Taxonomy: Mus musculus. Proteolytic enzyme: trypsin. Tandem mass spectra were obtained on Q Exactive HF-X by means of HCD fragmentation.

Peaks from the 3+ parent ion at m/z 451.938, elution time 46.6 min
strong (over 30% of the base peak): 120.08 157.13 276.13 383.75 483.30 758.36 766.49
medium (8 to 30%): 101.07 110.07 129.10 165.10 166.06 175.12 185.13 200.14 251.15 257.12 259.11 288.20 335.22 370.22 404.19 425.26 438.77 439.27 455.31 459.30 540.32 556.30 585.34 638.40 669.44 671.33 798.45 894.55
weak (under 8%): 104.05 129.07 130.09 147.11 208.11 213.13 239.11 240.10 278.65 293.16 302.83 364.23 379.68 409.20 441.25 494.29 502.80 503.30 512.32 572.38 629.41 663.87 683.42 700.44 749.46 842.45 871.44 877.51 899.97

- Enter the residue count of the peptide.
  The peptide is 12 residues long.

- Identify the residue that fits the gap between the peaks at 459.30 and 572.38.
  For a gap of 113.08, the match is leucine or isoleucine (L/I), with residue mass 113.08.

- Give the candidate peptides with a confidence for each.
  AIFQQPPLGVRK
Est. probability: 99%
Could also be: -

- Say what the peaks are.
  101.07 imm Q
120.08 imm F
129.10 y(1)-H2O
130.09 y(1)-NH3
147.11 y(1)
157.13 a(2)
185.13 b(2)
257.12 internal-QQ
276.13 internal-FQ
335.22 y(6) 2+
383.75 y(7) 2+
404.19 internal-FQQ
439.27 y(8)-NH3 2+
459.30 y(4)
503.30 y(9)-NH3 2+
572.38 y(5)
585.34 y(10) 2+
669.44 y(6)
749.46 y(7)-NH3
766.49 y(7)
894.55 y(8)
Further peaks fit a co-eluting peptide: RVNILSDMHLR [z=3] - y(1) 175.12, y(2) 288.20, b(3) 370.22, y(3) 425.26, b(4) 483.30, y(4) 556.30, y(5) 671.33, b(6) 683.42, y(6) 758.36, b(7) 798.45, y(7) 871.44